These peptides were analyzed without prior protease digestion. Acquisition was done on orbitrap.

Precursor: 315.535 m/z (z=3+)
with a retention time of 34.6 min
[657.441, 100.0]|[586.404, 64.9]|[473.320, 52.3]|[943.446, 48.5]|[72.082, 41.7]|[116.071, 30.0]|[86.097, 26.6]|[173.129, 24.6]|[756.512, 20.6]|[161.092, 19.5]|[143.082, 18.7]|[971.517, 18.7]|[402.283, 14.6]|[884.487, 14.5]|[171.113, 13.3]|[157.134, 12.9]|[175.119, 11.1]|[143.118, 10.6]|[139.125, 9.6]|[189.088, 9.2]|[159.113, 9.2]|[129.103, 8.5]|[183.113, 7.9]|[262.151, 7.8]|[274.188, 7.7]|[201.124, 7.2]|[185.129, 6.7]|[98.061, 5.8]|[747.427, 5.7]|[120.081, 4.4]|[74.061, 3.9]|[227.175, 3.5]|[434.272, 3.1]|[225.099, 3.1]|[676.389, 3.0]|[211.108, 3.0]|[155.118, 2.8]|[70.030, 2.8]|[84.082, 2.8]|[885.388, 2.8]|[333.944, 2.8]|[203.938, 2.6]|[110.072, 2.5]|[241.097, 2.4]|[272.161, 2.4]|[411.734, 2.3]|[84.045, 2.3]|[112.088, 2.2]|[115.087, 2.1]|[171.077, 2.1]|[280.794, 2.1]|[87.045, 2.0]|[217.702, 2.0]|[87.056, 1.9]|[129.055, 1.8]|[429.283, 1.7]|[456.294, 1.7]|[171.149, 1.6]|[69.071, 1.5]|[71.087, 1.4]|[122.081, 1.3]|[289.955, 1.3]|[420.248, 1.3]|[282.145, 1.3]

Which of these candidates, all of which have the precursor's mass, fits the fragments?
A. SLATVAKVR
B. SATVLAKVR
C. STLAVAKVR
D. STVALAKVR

Choice D, STVALAKVR. Matched b and y ions by option: 7 for A, 6 for B, 7 for C and 9 for D.

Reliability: high
What each peak is: 72.082 is Imm-V, 74.061 is Imm-T, 84.082 is Imm-K-NH3, 86.097 is Imm-L/I, 112.088 is Imm-R-NH3, 143.118 is VA-CO internal, 157.134 is AL-CO internal, 161.092 is a2, 171.077 is b2-H2O, 171.113 is VA internal, 173.129 is TV-CO internal, 175.119 is y1, 183.113 is TV-H2O internal, 185.129 is AL internal, 189.088 is b2, 201.124 is TV internal, 272.161 is TVA internal, 274.188 is y2, 402.283 is y3, 429.283 is y8^2, 456.294 is y4-NH3, 473.320 is y4, 586.404 is y5, 657.441 is y6, 756.512 is y7